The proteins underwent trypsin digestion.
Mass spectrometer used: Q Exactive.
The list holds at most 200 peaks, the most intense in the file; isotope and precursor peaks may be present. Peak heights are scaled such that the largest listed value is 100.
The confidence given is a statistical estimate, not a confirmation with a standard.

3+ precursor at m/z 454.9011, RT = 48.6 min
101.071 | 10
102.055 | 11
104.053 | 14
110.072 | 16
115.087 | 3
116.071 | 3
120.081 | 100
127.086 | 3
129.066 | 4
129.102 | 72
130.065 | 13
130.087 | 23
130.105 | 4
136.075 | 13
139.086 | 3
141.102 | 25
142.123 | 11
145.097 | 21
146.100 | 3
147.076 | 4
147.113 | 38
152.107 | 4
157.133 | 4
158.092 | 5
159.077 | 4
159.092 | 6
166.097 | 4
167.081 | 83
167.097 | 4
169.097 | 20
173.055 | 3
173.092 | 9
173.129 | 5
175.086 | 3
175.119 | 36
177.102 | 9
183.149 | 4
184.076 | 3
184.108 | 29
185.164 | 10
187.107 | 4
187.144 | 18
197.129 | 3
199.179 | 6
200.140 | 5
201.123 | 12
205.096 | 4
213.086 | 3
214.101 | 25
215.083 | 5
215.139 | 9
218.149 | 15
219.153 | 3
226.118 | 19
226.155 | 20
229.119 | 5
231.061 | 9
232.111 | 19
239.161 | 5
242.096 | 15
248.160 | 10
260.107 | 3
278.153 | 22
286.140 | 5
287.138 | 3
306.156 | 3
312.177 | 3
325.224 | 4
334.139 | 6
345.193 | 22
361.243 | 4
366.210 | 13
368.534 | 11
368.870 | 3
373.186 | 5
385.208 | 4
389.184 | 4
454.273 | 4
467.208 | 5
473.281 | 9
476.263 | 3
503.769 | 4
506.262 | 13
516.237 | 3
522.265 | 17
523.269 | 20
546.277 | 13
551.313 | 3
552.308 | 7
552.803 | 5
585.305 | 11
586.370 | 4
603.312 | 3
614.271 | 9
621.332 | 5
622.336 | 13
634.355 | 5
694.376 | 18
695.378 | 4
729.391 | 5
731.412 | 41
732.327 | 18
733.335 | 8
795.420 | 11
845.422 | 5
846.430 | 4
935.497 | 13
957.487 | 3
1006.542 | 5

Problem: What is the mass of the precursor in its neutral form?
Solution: Evaluating 3 × (m/z − 1.00728) gives 1361.681 Da.

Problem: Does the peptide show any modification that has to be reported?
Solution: Negative.

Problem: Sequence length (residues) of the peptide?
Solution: Number of residues: 12.

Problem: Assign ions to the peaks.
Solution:
* 147.113 = y1 +K
* 278.153 = y2 +M
* 506.262 = y4 +VE
* 634.355 = y5 +K
* 731.412 = y6 +P
* 366.210 = y6^2
* 935.497 = y8 +GF
* 1006.542 = y9 +A
* 503.769 = y9^2
* 552.308 = y10^2 +P
* 368.534 = y10^3
* 260.107 = b2 +QM
* 129.102 = y1-H2O
* 130.087 = y1-NH3
* 389.184 = y3-H2O
* 242.096 = b2-H2O
* 467.208 = b5-H2O
* 614.271 = b6-H2O
* 101.071 = a1
* 232.111 = a2
* 226.118 = int(PAG)
* 325.224 = int(PKV)
* 373.186 = int(PAGF)
* 585.305 = int(PKVEM)
* 102.055 = imm(E)
* 104.053 = imm(M)
* 120.081 = imm(F)
* 130.105 = y1-H2O+i
* 368.870 = y10^3+i

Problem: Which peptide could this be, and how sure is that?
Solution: QMPAGFPKVEMK
Chance of being right: 0.99